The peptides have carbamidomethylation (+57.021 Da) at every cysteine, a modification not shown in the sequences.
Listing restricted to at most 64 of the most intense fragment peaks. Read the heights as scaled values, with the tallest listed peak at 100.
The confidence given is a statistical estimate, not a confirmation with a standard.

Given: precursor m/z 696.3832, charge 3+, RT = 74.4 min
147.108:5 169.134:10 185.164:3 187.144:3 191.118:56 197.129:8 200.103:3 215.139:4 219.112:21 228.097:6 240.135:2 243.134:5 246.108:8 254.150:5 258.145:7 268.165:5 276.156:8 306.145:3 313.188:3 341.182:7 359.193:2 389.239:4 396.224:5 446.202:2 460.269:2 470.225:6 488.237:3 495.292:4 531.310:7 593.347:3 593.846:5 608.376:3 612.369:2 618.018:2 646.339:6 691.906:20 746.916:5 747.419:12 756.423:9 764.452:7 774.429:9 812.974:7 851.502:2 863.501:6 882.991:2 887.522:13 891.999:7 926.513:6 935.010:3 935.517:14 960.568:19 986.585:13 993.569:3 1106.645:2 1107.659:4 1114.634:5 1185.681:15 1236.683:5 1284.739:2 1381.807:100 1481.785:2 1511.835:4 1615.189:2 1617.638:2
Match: AFSGTLEPVAQVLKDAAIEK, 0.99
PTMs: none; Chemical formula: C94H155N23O30; Precursor error: -1.6 ppm; Share of listed intensity explained: 72%; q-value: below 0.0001; From protein: non-chaperonin molecular chaperone ATPase (SMACR_04972, A0A8S8ZGD3); Taxon: Sordaria macrospora; Neutral mass: 2086.128 Da; Order not shown by the fragments: A1-F2, G4-E7, E19-K20
Matched peaks: y13 (1381.807), a2 (191.118), b2 (219.112), y11 (1185.681), y9 (986.585), y8 (887.522), y14-NH3++ (747.419), int. PV-CO (169.134), y7-H2O (756.423), y7 (774.429), int. PV (197.129), int. SGT (246.108), y2 (276.156), y2-H2O (258.145), y5 (531.310), y6 (646.339), y18-NH3++ (926.513), int. SGT-H2O (228.097), int. PVAQ (396.224), y14-H2O++ (746.916), int. LE (243.134), y10 (1114.634), int. PVA (268.165), int. PVAQV (495.292), y3 (389.239), int. TL (215.139), b3 (306.145), int. TL-CO (187.144), y11++ (593.347), int. PVAQVL (608.376), int. AQ (200.103), y18++ (935.010), b5-H2O (446.202), y17-NH3++ (882.991), y4 (460.269), y12 (1284.739), int. SGTL (359.193)

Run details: The sample was obtained from Sordaria macrospora. The peptides come from proteins digested with trypsin.